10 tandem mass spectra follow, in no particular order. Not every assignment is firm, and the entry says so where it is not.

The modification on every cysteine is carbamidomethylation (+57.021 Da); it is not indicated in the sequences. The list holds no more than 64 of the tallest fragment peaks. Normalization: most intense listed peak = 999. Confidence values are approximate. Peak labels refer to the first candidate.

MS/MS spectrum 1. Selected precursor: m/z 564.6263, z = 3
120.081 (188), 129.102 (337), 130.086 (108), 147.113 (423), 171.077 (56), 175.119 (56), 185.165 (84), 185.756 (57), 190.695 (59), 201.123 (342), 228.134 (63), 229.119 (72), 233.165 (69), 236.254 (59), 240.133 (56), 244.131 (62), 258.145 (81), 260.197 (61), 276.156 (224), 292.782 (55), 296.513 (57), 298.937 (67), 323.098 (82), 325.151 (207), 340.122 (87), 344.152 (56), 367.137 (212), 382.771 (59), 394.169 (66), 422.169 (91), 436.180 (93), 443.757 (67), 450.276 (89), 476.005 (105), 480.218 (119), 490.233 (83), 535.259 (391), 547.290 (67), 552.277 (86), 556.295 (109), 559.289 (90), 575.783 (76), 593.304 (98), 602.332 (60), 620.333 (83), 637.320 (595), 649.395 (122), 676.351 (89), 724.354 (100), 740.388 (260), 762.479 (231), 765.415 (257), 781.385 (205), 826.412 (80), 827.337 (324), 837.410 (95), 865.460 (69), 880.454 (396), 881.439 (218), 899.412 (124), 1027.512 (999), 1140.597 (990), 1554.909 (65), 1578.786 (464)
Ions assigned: y8 1027.512, y9 1140.597, y5 637.320, y13 1578.786, y1 147.113, y1-H2O 129.102, y6 765.415, y2 276.156, b3 325.151, y13-NH3 2+ 781.385, imm F 120.081, y1-NH3 130.086, y12-NH3 2+ 724.354, b4-NH3 436.180, b5 552.277, y10 2+ 620.333, y2-H2O 258.145, b2 228.134, int. DK 244.131
Best match: LNN[Ammonia-loss]QVLFDKPTYEK
Certainty: 65%
Could also be: LNNQ[Ammonia-loss]VLFDKPTYEK [5%]

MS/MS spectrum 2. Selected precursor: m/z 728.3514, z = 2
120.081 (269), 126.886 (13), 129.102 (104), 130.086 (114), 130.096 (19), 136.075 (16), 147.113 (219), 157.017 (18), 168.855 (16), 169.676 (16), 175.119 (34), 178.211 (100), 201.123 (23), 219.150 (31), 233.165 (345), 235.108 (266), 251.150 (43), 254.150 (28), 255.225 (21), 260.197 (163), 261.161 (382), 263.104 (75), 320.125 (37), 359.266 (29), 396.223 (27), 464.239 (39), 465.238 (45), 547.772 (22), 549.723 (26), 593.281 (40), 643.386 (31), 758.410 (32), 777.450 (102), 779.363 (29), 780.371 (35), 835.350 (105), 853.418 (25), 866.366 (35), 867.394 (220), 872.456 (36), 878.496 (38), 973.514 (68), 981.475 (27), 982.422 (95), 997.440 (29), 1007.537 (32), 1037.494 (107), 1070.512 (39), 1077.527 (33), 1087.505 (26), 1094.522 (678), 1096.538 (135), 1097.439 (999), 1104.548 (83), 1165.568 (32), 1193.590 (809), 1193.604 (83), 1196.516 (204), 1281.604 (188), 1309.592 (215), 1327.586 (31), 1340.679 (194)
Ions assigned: b10 1097.439, imm F 120.081, a2 235.108, y1 147.113, b12 1309.592, b11 1196.516, y12 1340.679, a12 1281.604, y2 260.197, y1-NH3 130.086, y1-H2O 129.102, y7 777.450, y11 1193.604, b2 263.104, y8 878.496, b3 320.125, y9 1007.537, y3 359.266
Best match: DFGEETPALDVLK + a sodium ion in place of a proton (+21.982 Da) (site open)
Certainty: 90%

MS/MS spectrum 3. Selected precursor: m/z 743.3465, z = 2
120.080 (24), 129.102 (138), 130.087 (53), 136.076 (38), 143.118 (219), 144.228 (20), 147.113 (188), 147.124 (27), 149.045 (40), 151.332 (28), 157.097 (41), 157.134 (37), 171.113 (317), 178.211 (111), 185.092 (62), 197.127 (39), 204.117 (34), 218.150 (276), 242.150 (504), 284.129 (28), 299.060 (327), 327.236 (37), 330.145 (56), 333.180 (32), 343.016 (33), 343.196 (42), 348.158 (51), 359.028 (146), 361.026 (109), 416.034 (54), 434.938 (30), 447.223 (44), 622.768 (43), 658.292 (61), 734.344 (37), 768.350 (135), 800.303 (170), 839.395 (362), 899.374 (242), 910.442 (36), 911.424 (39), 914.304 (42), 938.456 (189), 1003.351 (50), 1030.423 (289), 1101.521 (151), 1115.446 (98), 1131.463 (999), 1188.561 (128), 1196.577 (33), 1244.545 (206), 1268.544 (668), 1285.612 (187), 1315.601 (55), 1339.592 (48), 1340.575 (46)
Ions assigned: y10 1131.463, b12 1268.544, b3 242.150, b2 171.113, y9 1030.423, y2 218.150, y8 899.374, a2 143.118, y11 1244.545, y1 147.113, y7 800.303, y1-H2O 129.102, y12 2+ 658.292, y12 1315.601, y1-NH3 130.087, b13 1339.592, y4 447.223, y11 2+ 622.768, p-H2O 2+ 734.344, b9 910.442, y3 333.180
Best match: GLAITMVSDENDAK and a sodium ion in place of a proton (+21.982 Da), position not fixed by the fragments
Certainty: 90%

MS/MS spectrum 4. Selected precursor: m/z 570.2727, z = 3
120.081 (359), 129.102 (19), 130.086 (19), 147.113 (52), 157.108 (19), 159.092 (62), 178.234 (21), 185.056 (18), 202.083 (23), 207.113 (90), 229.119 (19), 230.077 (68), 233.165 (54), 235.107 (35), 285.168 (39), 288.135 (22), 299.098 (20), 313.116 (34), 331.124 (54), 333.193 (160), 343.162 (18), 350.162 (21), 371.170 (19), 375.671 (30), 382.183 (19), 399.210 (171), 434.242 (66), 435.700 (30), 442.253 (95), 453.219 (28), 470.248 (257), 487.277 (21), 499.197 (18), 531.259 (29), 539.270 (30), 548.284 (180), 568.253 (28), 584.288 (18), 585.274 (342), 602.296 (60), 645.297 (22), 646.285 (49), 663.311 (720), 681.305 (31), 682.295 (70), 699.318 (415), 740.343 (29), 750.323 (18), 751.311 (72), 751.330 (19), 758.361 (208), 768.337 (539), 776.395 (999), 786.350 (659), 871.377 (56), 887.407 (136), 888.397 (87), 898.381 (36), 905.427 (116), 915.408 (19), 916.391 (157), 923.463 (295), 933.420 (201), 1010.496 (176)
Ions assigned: y6 776.395, y5 663.311, b7 786.350, b7-H2O 768.337, b6 699.318, imm F 120.081, b5 585.274, y7 923.463, b4 470.248, b8 933.420, y4 548.284, y8 1010.496, b3 399.210, y2 333.193, b8-NH3 916.391, a8 905.427, a4 442.253, int. SF-CO 207.113, b6-NH3 682.295, int. N[Deamidated]N 230.077, y3 434.242, imm W 159.092, int. DNT 331.124, y1 147.113, y5-NH3 646.285, b2 285.168, int. SF 235.107, int. DNT-H2O 313.116, b6-H2O 681.305, y4-NH3 531.259, b4-NH3 453.219, b5-NH3 568.253, int. NS 202.083, int. TW 288.135, y5-H2O 645.297, b6 2+ 350.162, b8-H2O 915.408, int. ID 229.119, b3-NH3 382.183, y1-H2O 129.102, y1-NH3 130.086, int. IDN 343.162
Best match: RQNAN[Deamidated]NSFIDNTWK
Certainty: 80%
Could also be: RQNANN[Deamidated]SFIDNTWK [20%]

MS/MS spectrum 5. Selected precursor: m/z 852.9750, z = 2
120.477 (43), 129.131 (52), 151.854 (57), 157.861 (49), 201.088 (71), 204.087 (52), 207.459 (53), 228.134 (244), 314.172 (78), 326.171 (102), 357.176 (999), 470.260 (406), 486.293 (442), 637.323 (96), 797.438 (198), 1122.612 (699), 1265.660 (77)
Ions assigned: b3 357.176, y10 1122.612, y4 486.293, b4 470.260, b2 228.134, y7 797.438, int. PEV 326.171, int. PEVPDV 637.323, int. AEL 314.172, int. AE 201.088
Best match: [Carbamyl]-LAELIPEVPDVPELK
Certainty: 40%

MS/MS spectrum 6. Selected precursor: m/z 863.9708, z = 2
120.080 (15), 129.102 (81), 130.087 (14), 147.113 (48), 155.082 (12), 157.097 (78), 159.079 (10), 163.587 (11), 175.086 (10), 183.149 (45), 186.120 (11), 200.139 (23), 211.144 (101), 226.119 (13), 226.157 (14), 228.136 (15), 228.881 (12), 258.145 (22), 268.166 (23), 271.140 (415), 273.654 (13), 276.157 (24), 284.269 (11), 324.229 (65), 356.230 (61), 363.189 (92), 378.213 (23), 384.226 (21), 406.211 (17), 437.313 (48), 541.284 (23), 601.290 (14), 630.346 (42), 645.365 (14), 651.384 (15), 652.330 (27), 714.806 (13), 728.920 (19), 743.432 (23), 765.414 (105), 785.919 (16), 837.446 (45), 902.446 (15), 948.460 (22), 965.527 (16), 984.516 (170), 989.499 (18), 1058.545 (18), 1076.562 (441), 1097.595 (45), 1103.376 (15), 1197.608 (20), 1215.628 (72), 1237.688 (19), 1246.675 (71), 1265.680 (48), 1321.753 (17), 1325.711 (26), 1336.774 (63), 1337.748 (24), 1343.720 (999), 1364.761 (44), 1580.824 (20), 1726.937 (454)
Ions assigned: y13 1343.720, p 1726.937, y10 1076.562, b3 271.140, b10 984.516, int. LP 211.144, y3 363.189, a2 129.102, b2 157.097, y12 1246.675, a4 356.230, y1 147.113, b13 1265.680, b11 1097.595, int. LP-CO 183.149, b14 1364.761, y6 630.346, y13-H2O 1325.711, y2 276.157, y7 743.432, int. NL-CO 200.139, int. LPG 268.166, y2-H2O 258.145, b4 384.226, b16 1580.824, a13 1237.688, y10-H2O 1058.545, y15 2+ 785.919, int. NL 228.136, b7 651.384, y1-NH3 130.087, int. PG 155.082
Best match: GVNLPGIPVDLPAVSEK + a sodium ion in place of a proton (+21.982 Da) (site open)
Certainty: 55%
Could also be: GVNLPGLPVDLPAVSEK with a sodium ion in place of a proton (+21.982 Da) (unlocalised) [35%]

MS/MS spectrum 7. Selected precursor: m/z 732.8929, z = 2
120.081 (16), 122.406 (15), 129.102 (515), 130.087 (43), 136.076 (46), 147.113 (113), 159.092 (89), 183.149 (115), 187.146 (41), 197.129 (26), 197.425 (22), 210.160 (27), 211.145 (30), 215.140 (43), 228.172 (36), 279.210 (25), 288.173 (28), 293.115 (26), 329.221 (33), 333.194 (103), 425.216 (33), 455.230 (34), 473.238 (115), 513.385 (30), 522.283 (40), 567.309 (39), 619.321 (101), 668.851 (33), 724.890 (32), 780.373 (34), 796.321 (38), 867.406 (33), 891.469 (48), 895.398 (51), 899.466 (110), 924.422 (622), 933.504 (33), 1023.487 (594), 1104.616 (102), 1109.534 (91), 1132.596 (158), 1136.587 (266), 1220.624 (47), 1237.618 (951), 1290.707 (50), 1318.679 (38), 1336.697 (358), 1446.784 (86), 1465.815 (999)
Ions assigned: y11 1237.618, y8 924.422, y9 1023.487, y1-H2O 129.102, y12 1336.697, y10 1136.587, b11 1132.596, y1 147.113, y2 333.194, y11 2+ 619.321, imm W 159.092, y1-NH3 130.087, int. TI 215.140, int. TI-CO 187.146, b12 1318.679, b2 228.172, y6 780.373, y12 2+ 668.851, b9 933.504, y7 867.406, b3 329.221, b2-NH3 211.145, b2-H2O 210.160, int. TI-H2O 197.129
Best match: KVTIVGSPEAQWK plus a sodium ion in place of a proton (+21.982 Da), site not determined
Certainty: 90%

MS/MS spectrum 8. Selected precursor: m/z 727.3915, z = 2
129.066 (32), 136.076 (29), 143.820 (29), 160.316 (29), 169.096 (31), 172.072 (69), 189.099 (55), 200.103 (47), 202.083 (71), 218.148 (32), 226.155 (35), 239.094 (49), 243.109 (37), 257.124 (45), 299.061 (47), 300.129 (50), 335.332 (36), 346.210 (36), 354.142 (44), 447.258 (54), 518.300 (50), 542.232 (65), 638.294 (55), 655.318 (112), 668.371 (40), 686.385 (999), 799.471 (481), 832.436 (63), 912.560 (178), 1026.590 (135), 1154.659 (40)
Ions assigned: y8 686.385, y9 799.471, y10 912.560, y11 1026.590, b6 655.318, b2 172.072, b5 542.232, b6-NH3 638.294, y5 447.258, y6 518.300, b3 300.129, int. AQ 200.103, int. QQ 257.124, y8-H2O 668.371, y12 1154.659, int. QN 243.109, y4 346.210, int. GA 129.066, y2 218.148, int. PA 169.096
Best match: [Carbamyl]-GAQQNIIPAATGAAK
Certainty: 80%

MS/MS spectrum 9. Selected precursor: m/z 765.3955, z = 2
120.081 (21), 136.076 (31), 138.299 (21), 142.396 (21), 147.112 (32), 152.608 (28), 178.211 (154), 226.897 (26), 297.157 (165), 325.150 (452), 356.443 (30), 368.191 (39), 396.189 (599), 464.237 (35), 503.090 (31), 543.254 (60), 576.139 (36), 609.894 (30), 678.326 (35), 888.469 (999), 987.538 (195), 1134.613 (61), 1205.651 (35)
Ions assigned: y8 888.469, b4 396.189, b3 325.150, y9 987.538, a3 297.157, y10 1134.613, b5 543.254, a4 368.191, y11 1205.651, y4 464.237, y6 678.326, y1 147.112, imm F 120.081
Best match: [Glu->pyro-Glu]-ENVAFVPIDVTSEK
Certainty: 75%

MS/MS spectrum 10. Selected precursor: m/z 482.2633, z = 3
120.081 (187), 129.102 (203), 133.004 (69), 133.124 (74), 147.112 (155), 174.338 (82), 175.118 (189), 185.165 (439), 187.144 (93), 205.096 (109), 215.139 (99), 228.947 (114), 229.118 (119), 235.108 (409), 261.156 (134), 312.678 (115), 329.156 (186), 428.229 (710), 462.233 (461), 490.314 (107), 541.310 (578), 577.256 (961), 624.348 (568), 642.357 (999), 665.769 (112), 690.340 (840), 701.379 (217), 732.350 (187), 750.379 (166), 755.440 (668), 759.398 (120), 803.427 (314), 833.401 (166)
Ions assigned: b6 642.357, y5 577.256, y6 690.340, b4 428.229, b7 755.440, b5 541.310, b6-H2O 624.348, y4 462.233, y7 803.427, y1-H2O 129.102, b3 329.156, y1 147.112, y2 261.156, int. LN[Deamidated] 229.118, b6-H2O 2+ 312.678, int. LT 215.139, int. LT-CO 187.144
Best match: RGDVLTLLN[Deamidated]SNNK
Certainty: 95%
Mods: deamidation on N9 | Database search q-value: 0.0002

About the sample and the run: The study covers Spodoptera frugiperda and Trichoplusia ni. Proteolysis was carried out with trypsin. The software merged each recognised isotope cluster into one peak at charge 1.